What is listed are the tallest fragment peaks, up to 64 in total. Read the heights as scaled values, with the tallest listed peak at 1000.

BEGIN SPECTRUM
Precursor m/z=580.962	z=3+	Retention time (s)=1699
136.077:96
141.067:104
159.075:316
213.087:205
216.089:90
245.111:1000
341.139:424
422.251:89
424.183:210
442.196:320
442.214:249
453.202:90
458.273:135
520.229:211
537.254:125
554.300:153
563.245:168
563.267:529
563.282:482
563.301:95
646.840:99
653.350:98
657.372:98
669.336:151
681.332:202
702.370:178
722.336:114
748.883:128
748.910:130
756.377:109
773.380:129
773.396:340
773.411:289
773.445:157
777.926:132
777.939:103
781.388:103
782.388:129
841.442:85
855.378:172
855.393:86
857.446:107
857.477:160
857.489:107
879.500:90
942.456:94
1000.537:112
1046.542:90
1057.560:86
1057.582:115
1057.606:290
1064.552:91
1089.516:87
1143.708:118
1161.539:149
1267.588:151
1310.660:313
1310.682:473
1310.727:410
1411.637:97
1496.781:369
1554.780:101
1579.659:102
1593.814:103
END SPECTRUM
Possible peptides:
#1 ADPDQITNIAKTIDPE (highly likely)
Mods: none
Formula: C74H121N19O29
Matched intensity: 25%
Backbone bonds with an ion: 7 of 15
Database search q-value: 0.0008
Protein: N-acetylglucosamine-6-sulfatase (GNS, P15586)
Position in protein: 483-498
Protein's organism: Homo sapiens
Assigned peaks: y2 at 245.111; y6 at 702.370; y7 at 773.411; y9 at 1000.537; y14 at 1554.780; y14^2 at 777.926; b8 at 855.378; b14 at 1496.781; b14^2 at 748.883; b15 at 1593.814; y7-17 at 756.377; a2 at 159.075

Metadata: The sample was taken from Homo sapiens. Recorded for this sample: run type: fraction series; strain: IHW09075; material: HLA-homozygous B lymphoblastoid cells; medium: RPMI with 15% fetal bovine serum and sodium pyruvate; extract: HLA-DQ-bound peptides (SPVL3 antibody affinity eluate); fraction: RP-HPLC fraction 22. Data were acquired on peptides that had not been treated with a protease. Acquisition instrument: TripleTOF 5600.